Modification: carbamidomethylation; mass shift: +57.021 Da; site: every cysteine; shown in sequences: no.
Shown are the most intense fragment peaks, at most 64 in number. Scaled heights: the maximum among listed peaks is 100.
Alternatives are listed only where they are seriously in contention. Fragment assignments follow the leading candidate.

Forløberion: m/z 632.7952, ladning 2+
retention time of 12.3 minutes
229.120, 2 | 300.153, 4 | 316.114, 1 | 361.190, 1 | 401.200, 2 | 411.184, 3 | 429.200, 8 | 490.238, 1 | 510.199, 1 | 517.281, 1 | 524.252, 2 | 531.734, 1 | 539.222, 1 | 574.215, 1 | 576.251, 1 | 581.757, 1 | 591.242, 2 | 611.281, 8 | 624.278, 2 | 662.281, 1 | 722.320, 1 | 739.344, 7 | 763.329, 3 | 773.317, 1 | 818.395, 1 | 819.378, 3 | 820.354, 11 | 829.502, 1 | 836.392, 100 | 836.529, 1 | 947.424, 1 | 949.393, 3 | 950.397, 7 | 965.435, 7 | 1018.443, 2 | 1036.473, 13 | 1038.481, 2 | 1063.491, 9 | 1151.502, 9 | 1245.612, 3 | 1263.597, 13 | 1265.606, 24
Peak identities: {"y3 +DAR": 361.190, "y4 +Y": 524.252, "y5 +S": 611.281, "y6 +Q": 739.344, "y7 +P": 836.392, "y8 +E": 965.435, "y9 +A": 1036.473, "y10 +D": 1151.502, "y10++": 576.251, "b2 +ID": 229.120, "b3 +A": 300.153, "b4 +E": 429.200, "y6-NH3": 722.320, "y7-H2O": 818.395, "y7-NH3": 819.378, "y8-H2O": 947.424, "b4-H2O": 411.184, "p-NH3++": 624.278, "int DAE": 316.114, "int PQSYD": 591.242, "int PQSYDA": 662.281}
Likeliest peptide: IDAEPQSYDAR, confident
PTMs: none
Monoisotopic mass: 1263.5731 Da
Intensity explained: 66%
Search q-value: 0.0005

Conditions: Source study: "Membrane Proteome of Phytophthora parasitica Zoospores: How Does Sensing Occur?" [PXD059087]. Species sampled: Phytophthora nicotianae. Experimental condition: material: zoospore cell body membrane fraction; time: zoospore stage; medium: V8 liquid medium, then 2% water agar for 7 days, zoospores released in water; extract: membrane-enriched (Mem-PER), SDS-PAGE gel band in-gel tryptic digest. Enzyme used for proteolysis: trypsin. The instrument was timsTOF Pro.